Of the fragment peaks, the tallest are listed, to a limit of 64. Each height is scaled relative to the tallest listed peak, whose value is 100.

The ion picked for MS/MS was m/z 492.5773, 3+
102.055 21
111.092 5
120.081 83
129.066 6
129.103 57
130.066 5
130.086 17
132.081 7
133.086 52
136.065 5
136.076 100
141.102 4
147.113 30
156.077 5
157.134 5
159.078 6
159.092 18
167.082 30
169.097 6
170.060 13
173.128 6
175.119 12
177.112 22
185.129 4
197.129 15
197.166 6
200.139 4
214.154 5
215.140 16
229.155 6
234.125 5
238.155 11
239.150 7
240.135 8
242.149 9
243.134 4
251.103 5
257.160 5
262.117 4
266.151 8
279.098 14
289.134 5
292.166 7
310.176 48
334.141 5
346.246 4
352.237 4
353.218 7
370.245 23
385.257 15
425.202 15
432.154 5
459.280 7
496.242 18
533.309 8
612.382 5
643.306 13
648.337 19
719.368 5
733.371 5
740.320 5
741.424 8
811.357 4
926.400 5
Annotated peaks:
ion	m/z
y1	147.113
y2	310.176
y3	425.202
y4	496.242
y5	643.306
b2	257.160
b3	370.245
b4	533.309
b5	648.337
b6	719.368
y1-H2O	129.103
y1-NH3	130.086
y2-H2O	292.166
y6-NH3	740.320
y7-NH3	811.357
y8-NH3	926.400
b2-H2O	239.150
b2-NH3	240.135
b3-H2O	352.237
b3-NH3	353.218
b3-NH3++	177.112
int QI-CO	214.154
int NF-CO	234.125
int QI	242.149
int YD-CO	251.103
int NF	262.117
int YD	279.098
int FAD	334.141
imm F	120.081
imm Y	136.076
Call: KQIYDANFADYK, 0.99
Formula: C68H98N16O21 | Monoisotopic mass: 1474.7092 Da | Share of listed intensity explained: 63% | Bonds covered: 10 of 11 | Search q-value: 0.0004 | Neutral mass: 1474.710 Da

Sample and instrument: Digestion protease: trypsin. Precursors were fragmented using HCD; instrument: Q Exactive HF.